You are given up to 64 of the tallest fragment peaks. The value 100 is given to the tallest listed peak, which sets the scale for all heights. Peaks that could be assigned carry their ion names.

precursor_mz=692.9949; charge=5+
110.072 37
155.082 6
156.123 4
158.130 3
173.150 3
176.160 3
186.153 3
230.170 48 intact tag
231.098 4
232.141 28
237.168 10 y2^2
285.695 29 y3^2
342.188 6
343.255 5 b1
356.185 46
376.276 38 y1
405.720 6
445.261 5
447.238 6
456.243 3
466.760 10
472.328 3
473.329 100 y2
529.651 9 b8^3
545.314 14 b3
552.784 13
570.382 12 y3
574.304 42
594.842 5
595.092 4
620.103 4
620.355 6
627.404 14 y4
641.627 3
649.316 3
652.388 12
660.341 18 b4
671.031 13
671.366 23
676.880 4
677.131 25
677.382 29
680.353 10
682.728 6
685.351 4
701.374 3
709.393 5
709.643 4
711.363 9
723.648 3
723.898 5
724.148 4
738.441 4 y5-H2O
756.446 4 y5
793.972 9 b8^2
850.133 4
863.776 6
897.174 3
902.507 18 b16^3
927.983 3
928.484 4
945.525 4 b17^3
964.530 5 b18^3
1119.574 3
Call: [TMT6plex]-LSDDK[TMT6plex]PK[TMT6plex]DSK[TMT6plex]SEETLDEGPPK[TMT6plex] (confidence 0.90)
Mods: a TMT 6/10/11-plex tag on the N-terminus, a TMT 6/10/11-plex tag on K5, a TMT 6/10/11-plex tag on K7, a TMT 6/10/11-plex tag on K10 and a TMT 6/10/11-plex tag on K21 | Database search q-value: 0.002 | Protein: Peptidyl-prolyl cis-trans isomerase FKBP3 (Fkbp3, Q62446) | Residues: 90-110 | Observed mass: 3459.938 Da | Order not fixed by the main ion series: S2-D3, K5-D8, S9-D16

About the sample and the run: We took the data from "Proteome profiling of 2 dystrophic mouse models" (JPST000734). The sample derives from Mus musculus. Experimental condition: strain: C57BL/6 background; material: tibialis anterior muscle; health: mixed: healthy and Duchenne muscular dystrophy models; time: 16 weeks of age; multiplexed genotypes: wild type, mdx, mdx52 (3 mice each); fraction: IEF fraction 43. The enzyme used for digestion was trypsin. The instrument was Q Exactive, and the fragmentation method was HCD.